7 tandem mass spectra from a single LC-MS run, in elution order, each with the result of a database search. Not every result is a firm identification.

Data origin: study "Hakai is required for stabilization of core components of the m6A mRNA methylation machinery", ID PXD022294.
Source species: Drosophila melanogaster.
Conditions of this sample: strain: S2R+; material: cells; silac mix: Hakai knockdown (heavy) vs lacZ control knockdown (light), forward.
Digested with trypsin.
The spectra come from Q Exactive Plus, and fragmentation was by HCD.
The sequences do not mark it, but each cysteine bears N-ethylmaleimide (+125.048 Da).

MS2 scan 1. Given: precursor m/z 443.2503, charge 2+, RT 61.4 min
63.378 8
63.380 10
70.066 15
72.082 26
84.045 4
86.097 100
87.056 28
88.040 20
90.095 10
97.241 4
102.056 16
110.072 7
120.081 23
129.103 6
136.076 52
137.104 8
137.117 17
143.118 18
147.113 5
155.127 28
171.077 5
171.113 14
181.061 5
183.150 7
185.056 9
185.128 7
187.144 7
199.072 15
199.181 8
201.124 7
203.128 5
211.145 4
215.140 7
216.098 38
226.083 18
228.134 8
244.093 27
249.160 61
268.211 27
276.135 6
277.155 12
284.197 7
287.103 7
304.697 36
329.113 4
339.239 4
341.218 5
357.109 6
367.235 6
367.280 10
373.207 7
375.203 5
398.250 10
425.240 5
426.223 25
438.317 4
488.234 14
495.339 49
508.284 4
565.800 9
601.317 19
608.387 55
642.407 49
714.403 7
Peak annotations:
| m/z | ion |
|---|---|
| 72.082 | Imm-V |
| 84.045 | Imm-E-H2O |
| 86.097 | Imm-L/I |
| 87.056 | a1 |
| 102.056 | Imm-E |
| 120.081 | Imm-F |
| 137.117 | y1-H2O |
| 143.118 | int(AV-CO) |
| 155.127 | y1 |
| 171.113 | int(AV) |
| 216.098 | a2 |
| 226.083 | b2-H2O |
| 228.134 | int(GAV) |
| 244.093 | b2 |
| 268.211 | y2 |
| 276.135 | int(FGA) |
| 284.197 | int(AVL) |
| 341.218 | int(GAVL) |
| 367.280 | y3 |
| 375.203 | int(FGAV) |
| 438.317 | y4 |
| 495.339 | y5 |
| 642.407 | y6 |
Likeliest peptide: NEFGAVLK[Label:13C(6)15N(2)]
Chance of being right: 0.99
Modified residues: a heavy SILAC label on K8

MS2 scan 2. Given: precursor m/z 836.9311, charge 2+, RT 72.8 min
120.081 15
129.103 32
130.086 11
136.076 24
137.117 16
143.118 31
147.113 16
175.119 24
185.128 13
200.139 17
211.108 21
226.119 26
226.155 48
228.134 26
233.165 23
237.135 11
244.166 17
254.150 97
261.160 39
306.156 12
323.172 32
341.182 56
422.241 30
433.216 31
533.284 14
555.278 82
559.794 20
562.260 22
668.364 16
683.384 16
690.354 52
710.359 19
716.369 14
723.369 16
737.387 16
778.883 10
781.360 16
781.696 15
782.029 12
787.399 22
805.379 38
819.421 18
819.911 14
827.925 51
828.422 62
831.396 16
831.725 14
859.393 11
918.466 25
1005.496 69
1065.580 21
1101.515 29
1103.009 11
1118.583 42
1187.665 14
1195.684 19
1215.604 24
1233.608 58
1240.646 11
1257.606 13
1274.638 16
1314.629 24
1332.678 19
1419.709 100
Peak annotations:
| m/z | ion |
|---|---|
| 175.119 | y1 |
| 226.155 | a2 |
| 254.150 | b2 |
| 323.172 | b3-H2O |
| 341.182 | b3 |
| 422.241 | b4-H2O |
| 433.216 | y4 |
| 555.278 | b5 |
| 559.794 | y10^2 |
| 562.260 | y5 |
| 668.364 | b6 |
| 690.354 | y6 |
| 710.359 | y13^2 |
| 737.387 | b7-H2O |
| 805.379 | y7 |
| 827.925 | p-H2O^2 |
| 828.422 | p-NH3^2 |
| 918.466 | y8 |
| 1005.496 | y9 |
| 1118.583 | y10 |
| 1215.604 | y11-H2O |
| 1233.608 | y11 |
| 1240.646 | b11 |
| 1332.678 | y12 |
| 1419.709 | y13 |
Likeliest peptide: [Delta:H(2)C(2)]-VQSVDLSLDKEGNSR
Chance of being right: 0.75
Other possibilities: other (0.25)

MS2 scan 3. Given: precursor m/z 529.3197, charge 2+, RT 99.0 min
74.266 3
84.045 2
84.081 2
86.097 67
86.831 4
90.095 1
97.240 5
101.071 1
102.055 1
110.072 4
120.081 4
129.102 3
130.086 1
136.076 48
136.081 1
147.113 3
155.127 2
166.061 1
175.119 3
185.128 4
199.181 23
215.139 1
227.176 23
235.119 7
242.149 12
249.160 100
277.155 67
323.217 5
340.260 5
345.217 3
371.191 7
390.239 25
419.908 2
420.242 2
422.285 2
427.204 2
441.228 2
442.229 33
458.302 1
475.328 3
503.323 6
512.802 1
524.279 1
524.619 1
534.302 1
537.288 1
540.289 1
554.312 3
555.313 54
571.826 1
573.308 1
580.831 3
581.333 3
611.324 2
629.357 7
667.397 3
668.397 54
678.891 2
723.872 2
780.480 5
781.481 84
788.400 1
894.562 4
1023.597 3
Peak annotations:
| m/z | ion |
|---|---|
| 84.045 | Imm-E-H2O |
| 86.097 | Imm-L/I |
| 102.055 | Imm-E |
| 136.076 | Imm-Y |
| 185.128 | y1 |
| 199.181 | int(II-CO) |
| 227.176 | int(II) |
| 242.149 | y2 |
| 249.160 | a2 |
| 277.155 | b2 |
| 340.260 | int(IIL) |
| 371.191 | y3 |
| 390.239 | b3 |
| 442.229 | y4 |
| 475.328 | a4 |
| 503.323 | b4 |
| 555.313 | y5 |
| 668.397 | y6 |
| 781.481 | y7 |
| 894.562 | y8 |
Likeliest peptide: YIILLAEGR[Label:13C(6)15N(4)]
Chance of being right: 0.99
Modified residues: a heavy SILAC label on R9

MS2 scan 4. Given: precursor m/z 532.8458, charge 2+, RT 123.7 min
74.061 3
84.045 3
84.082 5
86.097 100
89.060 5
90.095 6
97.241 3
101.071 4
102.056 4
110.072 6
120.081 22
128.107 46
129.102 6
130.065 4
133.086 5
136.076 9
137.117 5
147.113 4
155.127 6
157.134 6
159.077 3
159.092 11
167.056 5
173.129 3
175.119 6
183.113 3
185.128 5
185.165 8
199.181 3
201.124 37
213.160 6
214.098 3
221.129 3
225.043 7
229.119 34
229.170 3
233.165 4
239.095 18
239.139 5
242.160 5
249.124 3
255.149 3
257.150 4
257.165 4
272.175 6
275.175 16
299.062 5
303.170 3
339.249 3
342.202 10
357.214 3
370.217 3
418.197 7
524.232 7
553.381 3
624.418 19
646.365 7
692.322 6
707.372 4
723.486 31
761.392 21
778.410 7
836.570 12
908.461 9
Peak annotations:
| m/z | ion |
|---|---|
| 74.061 | Imm-T |
| 86.097 | Imm-L/I |
| 137.117 | y1-H2O |
| 155.127 | y1 |
| 157.134 | int(IA-CO) |
| 185.128 | int(IA) |
| 185.165 | int(IV-CO) |
| 201.124 | a2 |
| 213.160 | int(IV) |
| 229.119 | b2 |
| 339.249 | y3 |
| 342.202 | b3 |
| 357.214 | int(ATIA) |
| 553.381 | y5 |
| 624.418 | y6 |
| 723.486 | y7 |
| 836.570 | y8 |
Likeliest peptide: DLIVATIALK[Label:13C(6)15N(2)]
Chance of being right: 0.99
Modified residues: a heavy SILAC label on K10

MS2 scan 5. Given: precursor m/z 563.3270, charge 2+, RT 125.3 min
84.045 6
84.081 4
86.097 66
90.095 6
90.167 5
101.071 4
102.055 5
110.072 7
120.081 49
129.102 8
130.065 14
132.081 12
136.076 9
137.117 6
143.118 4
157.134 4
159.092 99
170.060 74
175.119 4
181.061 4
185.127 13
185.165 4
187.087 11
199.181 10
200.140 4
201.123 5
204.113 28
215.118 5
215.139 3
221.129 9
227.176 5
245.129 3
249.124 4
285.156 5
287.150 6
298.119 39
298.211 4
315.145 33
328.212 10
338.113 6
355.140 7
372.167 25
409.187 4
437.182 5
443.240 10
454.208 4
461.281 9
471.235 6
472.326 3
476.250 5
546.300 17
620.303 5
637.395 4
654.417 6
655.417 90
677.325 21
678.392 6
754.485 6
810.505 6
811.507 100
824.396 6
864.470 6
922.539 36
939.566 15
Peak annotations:
| m/z | ion |
|---|---|
| 84.045 | Imm-Q-NH3 |
| 86.097 | Imm-L/I |
| 101.071 | Imm-Q |
| 120.081 | Imm-F |
| 159.092 | Imm-W |
| 185.127 | y1 |
| 199.181 | int(IL-CO) |
| 227.176 | int(IL) |
| 245.129 | int(PF) |
| 285.156 | int(QGV) |
| 287.150 | a2 |
| 298.119 | b2-NH3 |
| 298.211 | y2 |
| 315.145 | b2 |
| 328.212 | y5^2 |
| 355.140 | b3-NH3 |
| 372.167 | b3 |
| 443.240 | a4 |
| 454.208 | b4-NH3 |
| 471.235 | b4 |
| 655.417 | y5 |
| 754.485 | y6 |
| 811.507 | y7 |
| 922.539 | y8-NH3 |
| 939.566 | y8 |
Likeliest peptide: WQGVPFILR[Label:13C(6)15N(4)]
Chance of being right: 0.99
Modified residues: a heavy SILAC label on R9

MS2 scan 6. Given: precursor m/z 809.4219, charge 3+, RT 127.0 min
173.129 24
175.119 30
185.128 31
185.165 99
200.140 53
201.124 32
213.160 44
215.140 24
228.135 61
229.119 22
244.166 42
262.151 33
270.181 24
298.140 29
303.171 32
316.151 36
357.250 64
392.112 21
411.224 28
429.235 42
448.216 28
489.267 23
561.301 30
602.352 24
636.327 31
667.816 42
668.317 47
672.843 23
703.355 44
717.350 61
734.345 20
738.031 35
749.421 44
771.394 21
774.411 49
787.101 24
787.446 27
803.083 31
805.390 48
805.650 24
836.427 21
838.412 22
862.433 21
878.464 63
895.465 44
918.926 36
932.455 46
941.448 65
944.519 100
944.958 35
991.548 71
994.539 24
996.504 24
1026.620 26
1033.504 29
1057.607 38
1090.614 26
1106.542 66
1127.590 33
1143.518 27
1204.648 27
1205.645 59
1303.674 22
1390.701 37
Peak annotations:
| m/z | ion |
|---|---|
| 185.165 | a2 |
| 213.160 | b2 |
| 270.181 | b3 |
| 489.267 | y4 |
| 602.352 | y5 |
| 667.816 | b12^2 |
| 668.317 | b12^2 isotope |
| 717.350 | b13^2 |
| 738.031 | y19^3 |
| 749.421 | y6 |
| 838.412 | b15^2 |
| 862.433 | b8 |
| 878.464 | y7 |
| 932.455 | y16^2 |
| 991.548 | y8 |
| 996.504 | y17^2 |
| 1090.614 | y9 |
| 1106.542 | y19^2 |
| 1205.645 | y10 |
Likeliest peptide: LVGYKGEDNDKDVLEFLQN[Deamidated]VK selected as M+2
Chance of being right: 0.40
Other possibilities: LVGYKGEDNDKDVLEFLQ[Deamidated]NVK selected as M+2 (0.25); other (0.35)

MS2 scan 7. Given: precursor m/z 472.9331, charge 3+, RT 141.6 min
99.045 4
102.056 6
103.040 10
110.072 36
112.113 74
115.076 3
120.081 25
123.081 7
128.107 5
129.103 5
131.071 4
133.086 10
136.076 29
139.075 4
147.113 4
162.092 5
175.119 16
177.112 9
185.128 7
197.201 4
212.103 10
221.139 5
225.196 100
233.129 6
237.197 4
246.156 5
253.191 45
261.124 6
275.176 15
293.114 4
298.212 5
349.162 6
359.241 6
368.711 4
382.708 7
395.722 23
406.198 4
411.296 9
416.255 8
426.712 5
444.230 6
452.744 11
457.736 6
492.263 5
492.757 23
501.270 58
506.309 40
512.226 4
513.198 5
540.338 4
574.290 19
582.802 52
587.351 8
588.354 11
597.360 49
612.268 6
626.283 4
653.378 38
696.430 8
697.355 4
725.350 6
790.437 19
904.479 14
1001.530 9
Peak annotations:
| m/z | ion |
|---|---|
| 110.072 | Imm-H |
| 112.113 | a1 |
| 120.081 | Imm-F |
| 136.076 | Imm-Y |
| 175.119 | y1 |
| 185.128 | int(LA) |
| 212.103 | int(PN) |
| 225.196 | a2 |
| 233.129 | int(YP-CO) |
| 246.156 | y2 |
| 253.191 | b2 |
| 261.124 | int(YP) |
| 349.162 | int(PNH) |
| 359.241 | y3 |
| 382.708 | b6^2 |
| 395.722 | y6^2 |
| 416.255 | b3 |
| 444.230 | y7-NH3^2 |
| 452.744 | y7^2 |
| 492.757 | y8-NH3^2 |
| 501.270 | y8^2 |
| 506.309 | y4 |
| 512.226 | int(YPNH) |
| 574.290 | y9-NH3^2 |
| 582.802 | y9^2 |
| 653.378 | y5 |
| 790.437 | y6 |
| 904.479 | y7 |
| 1001.530 | y8 |
Likeliest peptide: [Delta:H(2)C(2)]-LLYPNHFFLAR
Chance of being right: 0.80
Other possibilities: other (0.20)